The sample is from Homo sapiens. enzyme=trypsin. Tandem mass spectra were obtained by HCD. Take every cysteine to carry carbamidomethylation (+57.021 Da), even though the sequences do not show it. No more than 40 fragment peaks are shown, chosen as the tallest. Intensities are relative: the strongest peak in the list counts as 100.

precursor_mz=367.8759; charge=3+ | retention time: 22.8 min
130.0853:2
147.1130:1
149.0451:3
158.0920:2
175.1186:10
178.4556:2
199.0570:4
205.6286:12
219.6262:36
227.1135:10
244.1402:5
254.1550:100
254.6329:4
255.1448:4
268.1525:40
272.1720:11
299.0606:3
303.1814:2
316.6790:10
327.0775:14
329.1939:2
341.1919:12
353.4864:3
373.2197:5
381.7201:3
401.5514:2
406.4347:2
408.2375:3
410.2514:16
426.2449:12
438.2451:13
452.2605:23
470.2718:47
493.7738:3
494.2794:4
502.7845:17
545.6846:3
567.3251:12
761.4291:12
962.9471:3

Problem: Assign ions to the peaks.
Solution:
m/z 175.1186: y1
m/z 272.1720: y2
m/z 373.2197: y3
m/z 470.2718: y4
m/z 567.3251: y5
m/z 761.4291: y7
m/z 502.7845: y9^2
m/z 341.1919: b3
m/z 438.2451: b4
m/z 219.6262: b4^2
m/z 268.1525: b5^2
m/z 316.6790: b6^2
m/z 158.0920: y1-17
m/z 255.1448: y2-17
m/z 452.2605: y4-18
m/z 410.2514: a4
m/z 244.1402: internal SR

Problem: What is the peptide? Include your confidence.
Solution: PSRPPPPTPR [near certain]